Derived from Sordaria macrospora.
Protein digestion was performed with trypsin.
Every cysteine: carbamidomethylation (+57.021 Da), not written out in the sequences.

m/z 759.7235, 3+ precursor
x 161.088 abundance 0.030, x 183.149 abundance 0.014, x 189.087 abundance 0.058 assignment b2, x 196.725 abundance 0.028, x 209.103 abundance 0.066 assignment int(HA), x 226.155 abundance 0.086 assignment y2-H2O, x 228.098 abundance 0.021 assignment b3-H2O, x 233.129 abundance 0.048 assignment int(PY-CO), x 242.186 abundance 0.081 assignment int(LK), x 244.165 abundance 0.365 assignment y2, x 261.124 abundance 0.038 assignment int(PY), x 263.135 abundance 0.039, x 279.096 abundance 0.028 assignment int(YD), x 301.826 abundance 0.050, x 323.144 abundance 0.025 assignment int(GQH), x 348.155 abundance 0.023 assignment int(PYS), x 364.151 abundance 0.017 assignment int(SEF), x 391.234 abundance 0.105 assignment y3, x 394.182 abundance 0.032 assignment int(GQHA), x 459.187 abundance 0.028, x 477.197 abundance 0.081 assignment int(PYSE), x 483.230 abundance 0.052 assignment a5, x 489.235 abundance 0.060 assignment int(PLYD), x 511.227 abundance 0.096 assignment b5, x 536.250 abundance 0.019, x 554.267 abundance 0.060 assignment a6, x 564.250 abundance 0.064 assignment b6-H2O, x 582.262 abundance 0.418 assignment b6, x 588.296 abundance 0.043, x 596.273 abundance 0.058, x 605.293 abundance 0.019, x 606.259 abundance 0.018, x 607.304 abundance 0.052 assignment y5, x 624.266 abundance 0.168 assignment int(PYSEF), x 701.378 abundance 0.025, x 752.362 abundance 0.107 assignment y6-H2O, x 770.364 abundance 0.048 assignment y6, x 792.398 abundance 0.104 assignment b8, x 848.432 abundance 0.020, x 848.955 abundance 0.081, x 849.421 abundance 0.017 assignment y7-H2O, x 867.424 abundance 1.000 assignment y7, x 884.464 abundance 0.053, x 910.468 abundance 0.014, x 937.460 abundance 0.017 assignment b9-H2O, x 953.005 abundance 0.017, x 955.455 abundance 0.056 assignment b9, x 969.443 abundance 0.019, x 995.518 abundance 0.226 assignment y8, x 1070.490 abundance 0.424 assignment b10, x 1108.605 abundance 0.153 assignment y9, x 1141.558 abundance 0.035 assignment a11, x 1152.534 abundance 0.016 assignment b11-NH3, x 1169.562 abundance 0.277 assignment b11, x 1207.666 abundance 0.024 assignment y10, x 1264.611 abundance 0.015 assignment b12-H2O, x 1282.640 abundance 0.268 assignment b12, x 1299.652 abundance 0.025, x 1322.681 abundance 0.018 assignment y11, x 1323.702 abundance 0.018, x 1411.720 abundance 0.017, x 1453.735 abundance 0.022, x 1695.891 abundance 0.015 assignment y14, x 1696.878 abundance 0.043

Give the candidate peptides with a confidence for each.
TSGQHAPLYDVLKPYSEFPK
P(correct): 0.99

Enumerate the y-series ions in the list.
y2, y3, y5, y6, y7, y8, y9, y10, y11 and y14.

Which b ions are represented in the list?
b2, b5, b6, b8, b9, b10, b11 and b12.

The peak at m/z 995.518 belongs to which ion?
Ion y8 is the peak at m/z 995.518: the last 8 residues (KPYSEFPK), charge 1+.